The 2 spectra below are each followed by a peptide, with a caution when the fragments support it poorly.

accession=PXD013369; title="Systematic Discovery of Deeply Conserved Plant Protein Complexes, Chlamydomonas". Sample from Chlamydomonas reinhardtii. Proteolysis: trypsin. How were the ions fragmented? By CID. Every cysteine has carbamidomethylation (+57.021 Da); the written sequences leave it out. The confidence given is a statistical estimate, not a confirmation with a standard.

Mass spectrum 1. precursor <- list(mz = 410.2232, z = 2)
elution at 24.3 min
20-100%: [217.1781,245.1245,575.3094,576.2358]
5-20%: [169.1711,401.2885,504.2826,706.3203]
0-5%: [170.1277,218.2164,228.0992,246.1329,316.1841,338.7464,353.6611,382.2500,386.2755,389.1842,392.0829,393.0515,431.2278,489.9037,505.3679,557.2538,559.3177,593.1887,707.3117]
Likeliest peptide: LMADTLR
ID confidence: 0.90
Elemental formula: C34H62N10O11S | Protein: Uncharacterized protein (CHLRE_01g001100v5, A0A2K3E4N7) | Stretches of unproven order: L1-M2, D4-R7
Explained peaks: y4 at 504.2826 | y5 at 575.3094 | b2 at 245.1245

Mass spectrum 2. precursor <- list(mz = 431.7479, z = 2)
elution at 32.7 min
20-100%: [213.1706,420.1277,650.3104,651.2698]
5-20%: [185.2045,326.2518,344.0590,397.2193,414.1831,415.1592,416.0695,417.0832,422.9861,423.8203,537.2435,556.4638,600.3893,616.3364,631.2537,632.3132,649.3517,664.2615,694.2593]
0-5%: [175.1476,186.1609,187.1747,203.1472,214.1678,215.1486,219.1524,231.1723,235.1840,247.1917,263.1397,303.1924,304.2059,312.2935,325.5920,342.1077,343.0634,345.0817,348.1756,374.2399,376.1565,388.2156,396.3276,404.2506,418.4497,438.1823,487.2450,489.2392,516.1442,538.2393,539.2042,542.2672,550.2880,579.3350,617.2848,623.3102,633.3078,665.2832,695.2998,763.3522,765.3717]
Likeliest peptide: LVIVMCK
ID confidence: 0.60
Next best: something else, probability 0.40
Explained peaks: y3 at 438.1823 | y4 at 537.2435 | y5 at 650.3104 | b3 at 326.2518 | y5-17 at 633.3078 | y4+i at 538.2393